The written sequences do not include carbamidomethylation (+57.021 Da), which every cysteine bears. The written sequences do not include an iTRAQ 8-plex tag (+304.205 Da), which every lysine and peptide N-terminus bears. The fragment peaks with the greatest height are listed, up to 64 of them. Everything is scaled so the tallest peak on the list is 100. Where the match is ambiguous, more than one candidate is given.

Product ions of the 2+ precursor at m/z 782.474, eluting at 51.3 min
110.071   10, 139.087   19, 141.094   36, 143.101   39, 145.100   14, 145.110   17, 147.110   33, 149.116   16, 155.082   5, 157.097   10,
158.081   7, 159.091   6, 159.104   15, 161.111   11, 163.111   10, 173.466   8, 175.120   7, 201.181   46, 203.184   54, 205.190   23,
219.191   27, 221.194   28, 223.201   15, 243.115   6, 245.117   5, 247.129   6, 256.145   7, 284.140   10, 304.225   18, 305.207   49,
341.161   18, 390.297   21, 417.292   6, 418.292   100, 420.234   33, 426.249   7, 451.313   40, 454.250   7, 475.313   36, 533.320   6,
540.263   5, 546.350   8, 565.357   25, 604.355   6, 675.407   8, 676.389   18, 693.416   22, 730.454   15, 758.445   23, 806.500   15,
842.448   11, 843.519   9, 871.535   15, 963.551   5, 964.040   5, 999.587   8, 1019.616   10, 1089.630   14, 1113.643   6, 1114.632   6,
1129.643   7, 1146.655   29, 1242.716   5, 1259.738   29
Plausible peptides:
1. IGPWIQNK: 99%
Modified residues: only the fixed ones | Molecular formula: C59[13C]14H118N18[15N]2O17 | Bond coverage: 6 of 7 | Protein's organism: Sus scrofa | Order not fixed by the main ion series: P3-W4
Peak annotations: {"b1": 418.292, "y1": 451.313, "b2": 475.313, "y7": 1146.655, "y2": 565.357, "b4": 758.445, "y3": 693.416, "a1": 390.297, "y3-NH3": 676.389, "internal GPW": 341.161, "y4": 806.500, "a4": 730.454, "b5": 871.535, "y6": 1089.630, "y3-H2O": 675.407, "b6": 999.587, "y7-NH3": 1129.643, "b7": 1113.643, "Imm-W": 159.091}

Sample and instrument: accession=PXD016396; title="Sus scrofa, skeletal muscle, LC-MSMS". This sample is of Sus scrofa domesticus origin. Recorded for this sample: run type: fraction series; strain: Duroc x Landrace x Large White crossbred; material: longissimus dorsi skeletal muscle; multiplexed diets: control (1.31% lysine), lysine deficiency (0.83% lysine), lysine rescue, pooled reference; fraction: 8. Digestion of the proteins employed trypsin. Mass spectrometer Orbitrap Fusion, fragmentation HCD.